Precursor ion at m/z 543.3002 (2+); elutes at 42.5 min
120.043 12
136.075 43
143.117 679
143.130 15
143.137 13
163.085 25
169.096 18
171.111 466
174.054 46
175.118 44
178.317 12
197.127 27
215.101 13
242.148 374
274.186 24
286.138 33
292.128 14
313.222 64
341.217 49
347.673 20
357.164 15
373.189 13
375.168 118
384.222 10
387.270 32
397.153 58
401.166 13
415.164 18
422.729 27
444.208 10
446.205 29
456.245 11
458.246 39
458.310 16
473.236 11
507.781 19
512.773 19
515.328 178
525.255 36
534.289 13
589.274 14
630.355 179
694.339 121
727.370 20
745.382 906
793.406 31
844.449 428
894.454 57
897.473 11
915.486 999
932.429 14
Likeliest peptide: AVAVDDGALVR
Reliability: firm, 99%
Modified residues: none
Molecular formula: C46H80N14O16
Monoisotopic mass: 1084.5877 Da
Bond coverage: 10 of 10
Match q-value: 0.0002
Interpreted peaks:
- 143.12: a(2)
- 171.11: b(2)
- 175.12: y(1)
- 215.10: internal VD
- 242.15: b(3)
- 274.19: y(2)
- 286.14: internal AVD
- 313.22: a(4)
- 341.22: b(4)
- 387.27: y(3)
- 401.17: internal AVDD
- 422.73: y(8)(2+)
- 456.25: b(5)
- 458.25: y(9)(2+)
- 458.31: y(4)
- 507.78: y(10)(2+)
- 515.33: y(5)
- 534.29: precursor-H2O(2+)
- 630.36: y(6)
- 727.37: y(7)-H2O
- 745.38: y(7)
- 844.45: y(8)
- 897.47: y(9)-H2O
- 915.49: y(9)

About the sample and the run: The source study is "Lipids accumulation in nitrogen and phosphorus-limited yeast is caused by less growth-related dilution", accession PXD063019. The study's record names Yarrowia lipolytica and Rhodotorula toruloides. Sample details: strain: IFO0880; material: cells; method: label-free data-dependent acquisition, Orbitrap Fusion Lumos. Peptides were produced with trypsin as the protease. Fragment ions were generated by HCD.